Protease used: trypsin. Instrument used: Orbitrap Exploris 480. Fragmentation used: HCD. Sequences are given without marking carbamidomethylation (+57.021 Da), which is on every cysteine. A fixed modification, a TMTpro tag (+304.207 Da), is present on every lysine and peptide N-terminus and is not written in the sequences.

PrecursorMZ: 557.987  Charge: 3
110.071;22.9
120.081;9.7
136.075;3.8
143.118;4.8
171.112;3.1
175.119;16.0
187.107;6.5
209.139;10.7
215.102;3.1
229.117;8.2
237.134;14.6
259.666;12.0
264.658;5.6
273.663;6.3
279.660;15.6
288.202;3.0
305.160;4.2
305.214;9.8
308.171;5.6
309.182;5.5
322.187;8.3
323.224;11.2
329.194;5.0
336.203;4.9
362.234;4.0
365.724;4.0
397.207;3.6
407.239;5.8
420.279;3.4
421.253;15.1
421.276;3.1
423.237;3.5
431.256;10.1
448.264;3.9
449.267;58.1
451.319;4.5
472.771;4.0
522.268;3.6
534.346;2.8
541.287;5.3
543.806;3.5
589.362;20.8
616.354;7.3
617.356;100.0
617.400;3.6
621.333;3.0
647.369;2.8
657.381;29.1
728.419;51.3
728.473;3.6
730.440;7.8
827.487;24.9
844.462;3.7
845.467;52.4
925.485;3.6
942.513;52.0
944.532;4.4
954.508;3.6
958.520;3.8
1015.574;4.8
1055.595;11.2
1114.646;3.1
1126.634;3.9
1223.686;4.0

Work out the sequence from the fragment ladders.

The precursor ion (m/z 557.987, charge 3+) has a neutral mass of 1670.939 Da.

Starting from water plus a proton (19.018), the y series reads from the C-terminus:
y1 175.119: +156.101 = R
y2 322.187: +147.068 = F
y3 421.253: +99.066 = V
y5 657.381: +236.128 = a gap that could be H + V
y6 728.419: +71.038 = A
y7 827.487: +99.068 = V
y8 942.513: +115.026 = a mass that would fit D
y9 1055.595: +113.082 = L/I
y10 1126.634: +71.039 = A
y11 1223.686: +97.052 = P
From: last y ion; to: whole peptide (MH+); difference: 448.26 = a gap that could be G + S, after taking off the terminal +304.21

b series, read from the N-terminus, starting from a proton (1.007):
b1 362.234: +361.227 = G with the terminal +304.21
b2 449.267: +87.033 = S
b4 617.356: +168.089 = a gap that could be A + P
b5 730.440: +113.084 = L/I
b6 845.467: +115.027 = a mass that would fit D
b7 944.532: +99.065 = V
b8 1015.574: +71.042 = A
b9 1114.646: +99.072 = V

From b 1114.646, y 421.253 and the neutral mass: 137.05 = H

The steps fix GSPAL[115.027 Da]VAVHVFR, where a mass stands for residues that they leave open. L = Leu or Ile.

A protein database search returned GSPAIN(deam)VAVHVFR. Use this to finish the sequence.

115.027: N(deam), 115.027 by calculation
The whole peptide comes to 1670.943 Da, against 1670.939 measured.

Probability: 0.99
Peaks accounted for:
m/z 110.071: imm H
m/z 120.081: imm F
m/z 143.118: int VA-CO
m/z 171.112: int VA
m/z 175.119: y1
m/z 187.107: int N(deam)V-CO
m/z 209.139: int VH-CO
m/z 215.102: int N(deam)V
m/z 229.117: int IN(deam)
m/z 237.134: int VH
m/z 279.660: y4++
m/z 305.160: y2-NH3
m/z 305.214: whole tag
m/z 308.171: int AVH
m/z 322.187: y2
m/z 329.194: y5++
m/z 336.203: int VHV
m/z 362.234: b1
m/z 397.207: int PAIN(deam)
m/z 407.239: int VAVH
m/z 421.253: y3
m/z 421.276: a2
m/z 431.256: b2-H2O
m/z 449.267: b2
m/z 541.287: y4-NH3
m/z 589.362: a4
m/z 617.356: b4
m/z 657.381: y5
m/z 728.419: y6
m/z 730.440: b5
m/z 827.487: y7
m/z 845.467: b6
m/z 925.485: y8-NH3
m/z 942.513: y8
m/z 944.532: b7
m/z 1015.574: b8
m/z 1055.595: y9
m/z 1114.646: b9
m/z 1126.634: y10
m/z 1223.686: y11